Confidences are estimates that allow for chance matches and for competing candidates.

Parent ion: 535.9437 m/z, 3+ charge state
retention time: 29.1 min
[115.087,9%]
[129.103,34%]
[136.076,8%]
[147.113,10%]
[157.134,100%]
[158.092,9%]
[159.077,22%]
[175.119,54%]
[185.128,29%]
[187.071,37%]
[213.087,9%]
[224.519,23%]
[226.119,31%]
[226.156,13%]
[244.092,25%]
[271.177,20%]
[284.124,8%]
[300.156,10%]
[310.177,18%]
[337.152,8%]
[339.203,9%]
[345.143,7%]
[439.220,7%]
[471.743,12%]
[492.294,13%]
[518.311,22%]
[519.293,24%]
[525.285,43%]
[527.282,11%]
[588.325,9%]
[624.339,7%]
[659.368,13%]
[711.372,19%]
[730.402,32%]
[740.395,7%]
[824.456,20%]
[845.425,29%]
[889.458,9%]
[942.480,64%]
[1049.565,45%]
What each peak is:
147.113: y(1)
310.177: y(2)
439.220: y(3)
624.339: y(5)
711.372: y(6)
824.456: y(7)
1049.565: y(9)
525.285: y(9)^2
185.128: b(2)
300.156: b(3)
129.103: y(1)-18
157.134: a(2)
244.092: internal-DAG
284.124: internal-GEP
339.203: internal-PQI
136.076: immonium Y
Peptide candidates: {"ALDAGEPQISGKEYK": "70%", "ALDAGEPQLSGKEYK": "25%"}
Neutral mass: 1604.809 Da

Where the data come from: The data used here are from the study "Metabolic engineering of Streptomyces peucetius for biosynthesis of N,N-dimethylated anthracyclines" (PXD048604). The biological source of the sample is Streptomyces peucetius subsp. caesius. Proteolysis was carried out with trypsin. Acquisition details: instrument Q Exactive HF, fragmentation HCD.